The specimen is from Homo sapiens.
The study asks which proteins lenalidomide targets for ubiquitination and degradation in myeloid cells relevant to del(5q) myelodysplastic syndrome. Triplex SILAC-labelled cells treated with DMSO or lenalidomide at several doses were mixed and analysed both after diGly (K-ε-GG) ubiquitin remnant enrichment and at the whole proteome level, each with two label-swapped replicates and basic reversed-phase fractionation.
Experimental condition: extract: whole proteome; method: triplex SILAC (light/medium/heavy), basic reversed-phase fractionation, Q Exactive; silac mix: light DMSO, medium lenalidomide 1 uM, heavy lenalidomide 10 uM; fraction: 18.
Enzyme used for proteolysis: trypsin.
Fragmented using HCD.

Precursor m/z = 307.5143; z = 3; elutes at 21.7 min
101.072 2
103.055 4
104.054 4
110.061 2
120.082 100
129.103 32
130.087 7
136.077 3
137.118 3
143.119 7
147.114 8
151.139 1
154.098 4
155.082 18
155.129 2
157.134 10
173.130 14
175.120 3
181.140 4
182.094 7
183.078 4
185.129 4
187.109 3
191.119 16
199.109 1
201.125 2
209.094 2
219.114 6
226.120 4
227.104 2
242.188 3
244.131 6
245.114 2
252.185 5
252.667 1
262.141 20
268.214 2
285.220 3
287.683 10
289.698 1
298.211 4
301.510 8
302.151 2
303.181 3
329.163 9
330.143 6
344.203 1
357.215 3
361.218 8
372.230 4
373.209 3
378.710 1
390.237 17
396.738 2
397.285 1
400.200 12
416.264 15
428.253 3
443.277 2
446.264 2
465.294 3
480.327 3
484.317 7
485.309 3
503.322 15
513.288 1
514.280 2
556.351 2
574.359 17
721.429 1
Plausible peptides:
- QAFALKDK [0.99]
Mods: none | Formula: C42H69N11O12 | Calculated monoisotopic mass: 919.5127 Da | Explained intensity: 71% | Species: Homo sapiens | Measured neutral mass: 919.521 Da | Order not shown by the fragments: none
Matched peaks: 101.07 = a1+; 120.08 = immonium F; 129.10 = y1-H2O+; 130.09 = y1-NH3+; 147.11 = y1+; 157.13 = int(AL-CO); 182.09 = b2-H2O+; 183.08 = b2-NH3+; 185.13 = int(AL); 187.11 = y3-NH3++; 191.12 = int(AF-CO); 219.11 = int(AF); 242.19 = int(LK); 244.13 = y2-H2O+; 245.11 = y2-NH3+; 262.14 = y2+; 287.68 = y5++; 301.51 = precursor-H2O+++; 329.16 = b3-H2O+; 357.22 = int(LKD); 361.22 = y6++; 372.23 = y3-H2O+; 373.21 = y3-NH3+; 378.71 = b7-H2O++; 390.24 = y3+; 396.74 = y7++; 400.20 = b4-H2O+; 428.25 = int(ALKD); 485.31 = y4-H2O+; 503.32 = y4+; 513.29 = b5-H2O+; 556.35 = y5-H2O+; 574.36 = y5+; 721.43 = y6+